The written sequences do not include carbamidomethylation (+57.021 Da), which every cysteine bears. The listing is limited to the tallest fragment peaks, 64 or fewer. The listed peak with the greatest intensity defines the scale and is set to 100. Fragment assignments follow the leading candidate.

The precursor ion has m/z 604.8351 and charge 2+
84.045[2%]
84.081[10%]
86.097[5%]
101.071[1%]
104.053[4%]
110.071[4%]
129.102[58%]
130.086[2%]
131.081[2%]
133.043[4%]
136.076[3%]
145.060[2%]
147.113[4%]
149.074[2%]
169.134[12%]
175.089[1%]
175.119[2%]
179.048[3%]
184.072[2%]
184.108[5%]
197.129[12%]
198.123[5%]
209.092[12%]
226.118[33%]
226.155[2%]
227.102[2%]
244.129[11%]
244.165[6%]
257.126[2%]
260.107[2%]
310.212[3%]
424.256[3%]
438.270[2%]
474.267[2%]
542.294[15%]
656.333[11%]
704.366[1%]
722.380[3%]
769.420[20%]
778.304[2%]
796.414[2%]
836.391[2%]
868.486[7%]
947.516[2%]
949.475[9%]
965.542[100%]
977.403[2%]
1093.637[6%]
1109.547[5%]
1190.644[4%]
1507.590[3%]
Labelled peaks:
147.113  y1 +K
244.165  y2 +P
542.294  y6
656.333  y7 +N
769.420  y8 +I
868.486  y9 +V
965.542  y10 +P
1093.637  y11 +K
244.129  b2 +DK
129.102  y1-H2O
130.086  y1-NH3
226.155  y2-H2O
474.267  y10-H2O²⁺
226.118  b2-H2O
227.102  b2-NH3
145.060  internal GS
169.134  internal PV-CO
197.129  internal PV
310.212  internal PVI
424.256  internal PVIN
84.081  imm(K-NH3)
86.097  imm(L/I)
Possible peptides:
1) DKPVINPGGSPK (prob. 99%)
Formula: C53H89N15O17 | Mass error: -0.4 ppm | Share of listed intensity explained: 78% | Bond coverage: 8 of 11 | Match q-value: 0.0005 | Protein's organism: Nematostella vectensis | Precursor neutral mass: 1207.656 Da | Residues whose order the peaks leave open: P7-S10

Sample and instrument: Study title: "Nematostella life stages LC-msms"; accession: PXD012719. The sample was prepared from Nematostella vectensis. Protease used: trypsin. Source instrument: Q Exactive. Multiply charged fragments may be listed at their singly charged m/z, since the data were charge-deconvoluted.